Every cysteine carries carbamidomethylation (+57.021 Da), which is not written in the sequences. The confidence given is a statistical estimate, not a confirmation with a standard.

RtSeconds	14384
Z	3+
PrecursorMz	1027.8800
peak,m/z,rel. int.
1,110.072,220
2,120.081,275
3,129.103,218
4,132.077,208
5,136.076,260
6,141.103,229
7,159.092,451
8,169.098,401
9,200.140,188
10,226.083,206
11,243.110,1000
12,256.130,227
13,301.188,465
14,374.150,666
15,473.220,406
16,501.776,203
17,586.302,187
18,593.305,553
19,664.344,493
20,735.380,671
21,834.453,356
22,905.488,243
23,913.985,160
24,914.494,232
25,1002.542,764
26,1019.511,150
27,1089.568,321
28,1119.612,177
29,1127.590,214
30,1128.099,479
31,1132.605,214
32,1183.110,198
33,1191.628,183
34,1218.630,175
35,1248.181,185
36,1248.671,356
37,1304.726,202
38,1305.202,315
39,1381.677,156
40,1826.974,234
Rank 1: NQMVLLQGGEALPFSHLILATGSTGPFPGK as its M+1 isotope
Confidence in the match: high
Modifications: none | Chemical formula: C140H222N36O40S | Theoretical neutral mass: 3079.6165 Da | Bonds covered: 10 of 29 | Source protein: Ferroptosis suppressor protein 1 (AIFM2, Q9BRQ8) | Observed mass: 3080.618 Da (M+1 peak)
Fragment assignments: 110.072 = imm H, 120.081 = imm F, 129.103 = y1-H2O+, 226.083 = b2-NH3+, 243.110 = b2+, 256.130 = internal TGP, 301.188 = y3+, 374.150 = b3+, 473.220 = b4+, 586.302 = b5+, 905.488 = y18-NH3++, 913.985 = y18++, 914.494 = y18++ isotope, 1019.511 = y11+, 1127.590 = y23++, 1128.099 = y23++ isotope, 1132.605 = y12+, 1183.110 = y24-NH3++, 1191.628 = y24++, 1248.181 = y25++, 1304.726 = y26++, 1826.974 = y18+

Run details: The sample material stems from Homo sapiens. Experimental condition: material: cells; extract: HLA class I bound peptides (immunoprecipitation); fraction: SCX fraction 3. MS2 fragmentation method: HCD.